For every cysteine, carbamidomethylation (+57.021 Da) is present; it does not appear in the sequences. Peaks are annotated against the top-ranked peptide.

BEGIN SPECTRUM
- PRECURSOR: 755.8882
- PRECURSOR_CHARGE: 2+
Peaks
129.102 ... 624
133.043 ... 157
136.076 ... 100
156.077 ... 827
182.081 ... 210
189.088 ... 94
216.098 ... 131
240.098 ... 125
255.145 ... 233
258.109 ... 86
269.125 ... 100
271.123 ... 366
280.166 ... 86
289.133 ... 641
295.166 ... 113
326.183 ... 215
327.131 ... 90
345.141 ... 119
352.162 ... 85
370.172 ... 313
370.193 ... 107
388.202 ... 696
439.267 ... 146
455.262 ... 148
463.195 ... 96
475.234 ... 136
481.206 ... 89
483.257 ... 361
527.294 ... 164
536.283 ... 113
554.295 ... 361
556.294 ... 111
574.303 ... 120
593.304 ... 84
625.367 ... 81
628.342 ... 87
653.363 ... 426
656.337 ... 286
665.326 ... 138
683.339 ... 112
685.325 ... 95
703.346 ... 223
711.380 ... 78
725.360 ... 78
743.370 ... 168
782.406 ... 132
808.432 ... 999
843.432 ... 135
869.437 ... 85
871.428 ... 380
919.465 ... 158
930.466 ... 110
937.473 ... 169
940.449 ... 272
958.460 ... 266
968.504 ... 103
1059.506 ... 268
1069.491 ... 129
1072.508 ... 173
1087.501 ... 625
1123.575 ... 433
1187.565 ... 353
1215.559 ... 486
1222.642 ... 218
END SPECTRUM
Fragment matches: [(808.432, "y8"), (156.077, "y1"), (388.202, "b3"), (289.133, "b2"), (1123.575, "y11"), (271.123, "b2-H2O"), (554.295, "PGSQIA internal"), (483.257, "PGSQI internal"), (370.172, "PGSQ internal"), (255.145, "y2"), (703.346, "b6"), (1222.642, "y12"), (326.183, "y3"), (1072.508, "b10"), (937.473, "y9"), (919.465, "y9-H2O"), (133.043, "a1"), (439.267, "y4"), (475.234, "b4"), (216.098, "SQ internal"), (574.303, "b5"), (556.294, "b5-H2O"), (370.193, "b3-H2O"), (593.304, "b11 2+"), (711.380, "y7")]
Putative peptide: CKVSVEPGSQIAVH
Confidence in the match: almost certain, 99%
Elemental formula: C64H107N19O21S
Precursor error: +0.6 ppm
Matched intensity: 51%
Bond coverage: 10 of 13
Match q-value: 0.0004
Species: Caenorhabditis elegans
Neutral mass: 1509.762 Da
Stretches of unproven order: C1-K2, G8-Q10

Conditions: Sample source (organism): Caenorhabditis elegans. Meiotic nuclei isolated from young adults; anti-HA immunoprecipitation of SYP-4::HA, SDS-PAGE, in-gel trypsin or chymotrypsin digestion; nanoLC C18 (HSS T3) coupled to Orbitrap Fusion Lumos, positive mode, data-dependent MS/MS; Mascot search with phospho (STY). Sample details: strain: syp-4::ha(ie29); gfp::cosa-1(meIs8); genotype: HA-tagged SYP-4, GFP-tagged COSA-1; material: meiotic nuclei from germline; time: young adult (48 hours after L1); medium: peptone-enriched nematode growth medium with E. coli OP50; treatment: bait: anti-HA antibody (SYP-4::HA); extract: anti-HA immunoprecipitation, in-gel digestion. Proteins were digested with chymotrypsin.